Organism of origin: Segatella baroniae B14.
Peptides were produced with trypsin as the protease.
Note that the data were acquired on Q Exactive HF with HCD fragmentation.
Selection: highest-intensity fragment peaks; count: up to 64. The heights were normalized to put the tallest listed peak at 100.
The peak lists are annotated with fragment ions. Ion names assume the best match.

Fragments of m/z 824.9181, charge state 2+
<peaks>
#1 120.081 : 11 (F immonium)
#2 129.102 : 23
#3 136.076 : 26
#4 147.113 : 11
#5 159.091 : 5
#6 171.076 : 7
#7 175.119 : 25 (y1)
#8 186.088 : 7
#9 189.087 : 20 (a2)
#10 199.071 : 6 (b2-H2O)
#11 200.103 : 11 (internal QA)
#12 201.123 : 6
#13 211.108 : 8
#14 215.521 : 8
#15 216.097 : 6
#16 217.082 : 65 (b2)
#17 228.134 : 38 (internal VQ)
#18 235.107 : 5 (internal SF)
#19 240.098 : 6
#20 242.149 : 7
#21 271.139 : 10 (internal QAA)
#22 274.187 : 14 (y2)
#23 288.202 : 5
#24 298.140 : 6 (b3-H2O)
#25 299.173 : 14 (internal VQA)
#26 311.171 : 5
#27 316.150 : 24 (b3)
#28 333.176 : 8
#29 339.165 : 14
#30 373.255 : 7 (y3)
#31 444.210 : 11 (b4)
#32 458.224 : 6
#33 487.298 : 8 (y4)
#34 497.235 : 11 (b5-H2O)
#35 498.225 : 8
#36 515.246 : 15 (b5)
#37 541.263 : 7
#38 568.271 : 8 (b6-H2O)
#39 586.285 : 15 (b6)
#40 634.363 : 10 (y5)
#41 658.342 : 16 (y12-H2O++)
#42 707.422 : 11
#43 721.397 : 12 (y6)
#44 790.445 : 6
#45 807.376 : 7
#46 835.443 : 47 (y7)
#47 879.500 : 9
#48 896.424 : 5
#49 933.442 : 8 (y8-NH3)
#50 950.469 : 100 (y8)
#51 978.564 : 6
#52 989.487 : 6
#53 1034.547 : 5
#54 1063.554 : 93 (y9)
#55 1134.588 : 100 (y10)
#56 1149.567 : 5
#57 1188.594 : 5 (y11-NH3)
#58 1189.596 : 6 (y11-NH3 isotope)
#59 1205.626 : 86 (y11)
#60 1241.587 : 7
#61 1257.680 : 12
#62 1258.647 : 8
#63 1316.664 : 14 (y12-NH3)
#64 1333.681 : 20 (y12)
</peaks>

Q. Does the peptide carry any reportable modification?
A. Modifications to report: none.

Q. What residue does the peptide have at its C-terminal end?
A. Arginine, symbol R.

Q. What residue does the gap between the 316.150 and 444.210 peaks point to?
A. The gap is 128.060, which matches glutamine (Q), residue mass 128.059.

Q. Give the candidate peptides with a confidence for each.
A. SEVQAAIDNSFNVVR
Estimated confidence: 99%

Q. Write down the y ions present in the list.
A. y1, y2, y3, y4, y5, y6, y7, y8, y9, y10, y11 and y12.